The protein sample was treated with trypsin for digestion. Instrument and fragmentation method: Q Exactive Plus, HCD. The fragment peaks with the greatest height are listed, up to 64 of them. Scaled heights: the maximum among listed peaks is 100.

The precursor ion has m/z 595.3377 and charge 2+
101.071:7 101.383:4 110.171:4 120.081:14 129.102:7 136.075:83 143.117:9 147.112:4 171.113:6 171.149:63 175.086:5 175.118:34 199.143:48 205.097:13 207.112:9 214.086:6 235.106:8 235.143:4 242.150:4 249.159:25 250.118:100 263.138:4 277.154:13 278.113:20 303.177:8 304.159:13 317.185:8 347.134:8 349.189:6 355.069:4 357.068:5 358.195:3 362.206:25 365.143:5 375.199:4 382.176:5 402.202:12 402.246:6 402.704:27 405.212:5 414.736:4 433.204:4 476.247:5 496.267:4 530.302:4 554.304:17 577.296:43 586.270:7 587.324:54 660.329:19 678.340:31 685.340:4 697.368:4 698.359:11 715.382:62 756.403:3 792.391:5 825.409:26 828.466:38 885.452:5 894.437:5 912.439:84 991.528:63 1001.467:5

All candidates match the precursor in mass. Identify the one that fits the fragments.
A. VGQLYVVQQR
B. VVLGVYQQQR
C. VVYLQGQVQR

The answer is C, VVYLQGQVQR.

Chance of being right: 0.99
Fragment matches: immonium Q = 101.071, immonium Y = 136.075, a2 = 171.149, y1 = 175.118, b2 = 199.143, int(VY-CO) = 235.143, int(LQ) = 242.150, int(YL-CO) = 249.159, int(VY) = 263.138, int(YL) = 277.154, y2 = 303.177, y6++ = 358.195, b3 = 362.206, y3 = 402.246, int(YLQ) = 405.212, y7++ = 414.736, y8++ = 496.267, y4 = 530.302, y5 = 587.324, y6-NH3 = 698.359, y6 = 715.382, y7 = 828.466, y8 = 991.528